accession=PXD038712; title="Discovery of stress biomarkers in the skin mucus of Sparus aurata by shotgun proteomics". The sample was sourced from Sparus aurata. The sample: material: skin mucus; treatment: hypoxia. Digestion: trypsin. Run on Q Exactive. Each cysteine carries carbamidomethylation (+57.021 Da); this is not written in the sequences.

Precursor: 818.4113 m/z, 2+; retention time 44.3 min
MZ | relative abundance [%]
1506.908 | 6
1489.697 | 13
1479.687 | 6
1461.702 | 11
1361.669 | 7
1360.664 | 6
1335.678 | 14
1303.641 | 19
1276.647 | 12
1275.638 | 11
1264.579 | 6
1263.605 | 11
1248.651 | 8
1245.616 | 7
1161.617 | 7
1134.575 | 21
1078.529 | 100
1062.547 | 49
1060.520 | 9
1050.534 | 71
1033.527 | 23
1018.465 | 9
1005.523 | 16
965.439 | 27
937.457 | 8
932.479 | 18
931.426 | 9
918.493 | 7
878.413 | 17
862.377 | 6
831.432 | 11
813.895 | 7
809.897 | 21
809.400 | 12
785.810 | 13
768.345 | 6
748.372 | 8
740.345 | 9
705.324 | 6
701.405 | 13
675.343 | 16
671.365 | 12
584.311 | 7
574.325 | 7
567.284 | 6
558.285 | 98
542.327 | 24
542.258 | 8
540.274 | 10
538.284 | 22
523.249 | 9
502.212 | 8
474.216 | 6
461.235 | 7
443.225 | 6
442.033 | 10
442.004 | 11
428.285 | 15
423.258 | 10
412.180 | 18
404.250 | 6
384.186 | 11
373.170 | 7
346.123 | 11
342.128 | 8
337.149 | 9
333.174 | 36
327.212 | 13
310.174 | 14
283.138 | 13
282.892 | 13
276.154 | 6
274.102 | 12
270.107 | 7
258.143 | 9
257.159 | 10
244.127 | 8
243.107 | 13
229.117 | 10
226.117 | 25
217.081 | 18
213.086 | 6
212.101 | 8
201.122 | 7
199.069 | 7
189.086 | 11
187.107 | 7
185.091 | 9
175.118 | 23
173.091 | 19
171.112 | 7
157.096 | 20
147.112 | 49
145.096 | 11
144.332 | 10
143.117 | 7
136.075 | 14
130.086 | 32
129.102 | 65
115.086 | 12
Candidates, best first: {"AVRQEYMSLPQGEK": 0.99}
Mods: none
Mass error: -0.4 ppm
Explained intensity: 50%
Bond coverage: 10 of 13
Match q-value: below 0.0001
Source protein: Glutamine synthetase (LOC115592361, A0A671YVC0)
Location: 13-26
Species: Sparus aurata
Residues whose order the peaks leave open: A1-V2, Q4-E5, Y6-M7
Assigned peaks: [(1078.529, "b9"), (558.285, "y5"), (1050.534, "a9"), (129.102, "y1-H2O"), (147.112, "y1"), (333.174, "y3"), (130.086, "y1-NH3"), (965.439, "b8"), (809.897, "p-NH3(2+)"), (1303.641, "b11"), (412.180, "internal PQGE"), (878.413, "b7"), (136.075, "imm. Y"), (283.138, "internal PQG"), (327.212, "b3"), (1489.697, "b13"), (1276.647, "a11+i"), (809.400, "p-H2O(2+)"), (671.365, "y6"), (1461.702, "a13"), (1275.638, "a11"), (540.274, "y5-H2O"), (258.143, "y2-H2O"), (1060.520, "b9-H2O"), (937.457, "a8"), (143.117, "a2"), (171.112, "b2"), (461.235, "y4"), (584.311, "b5"), (1361.669, "b12+i"), (1360.664, "b12"), (567.284, "b5-NH3"), (276.154, "y2"), (443.225, "y4-H2O"), (474.216, "b8-H2O(2+)")]